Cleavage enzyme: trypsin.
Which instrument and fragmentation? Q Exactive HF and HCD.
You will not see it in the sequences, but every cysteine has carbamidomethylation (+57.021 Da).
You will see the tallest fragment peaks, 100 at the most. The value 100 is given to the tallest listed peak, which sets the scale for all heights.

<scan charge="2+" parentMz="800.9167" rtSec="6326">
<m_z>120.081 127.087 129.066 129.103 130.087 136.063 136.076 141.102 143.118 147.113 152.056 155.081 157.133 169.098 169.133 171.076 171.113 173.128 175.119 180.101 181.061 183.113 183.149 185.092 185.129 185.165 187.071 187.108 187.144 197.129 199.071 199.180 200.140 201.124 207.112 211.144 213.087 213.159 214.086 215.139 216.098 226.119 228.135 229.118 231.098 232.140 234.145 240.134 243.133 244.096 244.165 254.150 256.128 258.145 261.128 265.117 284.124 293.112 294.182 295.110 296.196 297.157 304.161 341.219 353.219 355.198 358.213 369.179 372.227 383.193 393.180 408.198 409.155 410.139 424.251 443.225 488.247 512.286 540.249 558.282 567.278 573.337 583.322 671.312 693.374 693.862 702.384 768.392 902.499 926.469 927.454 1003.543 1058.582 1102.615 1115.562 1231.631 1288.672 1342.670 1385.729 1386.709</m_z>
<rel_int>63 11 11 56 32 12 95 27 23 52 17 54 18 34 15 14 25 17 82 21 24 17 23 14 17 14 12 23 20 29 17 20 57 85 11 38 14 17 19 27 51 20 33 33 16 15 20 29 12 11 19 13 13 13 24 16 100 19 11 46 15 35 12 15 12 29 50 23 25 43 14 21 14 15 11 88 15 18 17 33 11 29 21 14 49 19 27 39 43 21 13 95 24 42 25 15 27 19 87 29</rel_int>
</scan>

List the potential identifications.
SQPGEVTTVEGVLER
Confidence: 99%
Alternative assignments: -

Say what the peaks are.
284.124 = int PGE; 1003.543 = y_9; 1385.729 = y_13; 175.119 = y_1; 216.098 = b_2; 693.374 = y_13^2; 383.193 = int PGEV; 902.499 = y_8; 1102.615 = y_10; 573.337 = y_5; 702.384 = y_6; 1288.672 = y_12; 199.071 = b_2-NH3; 304.161 = y_2

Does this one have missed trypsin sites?
Count: 0.

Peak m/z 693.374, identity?
Assignment for m/z 693.374: y_13^2, i.e. the last 13 residues (PGEVTTVEGVLER), charge 2+.

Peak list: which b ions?
b2.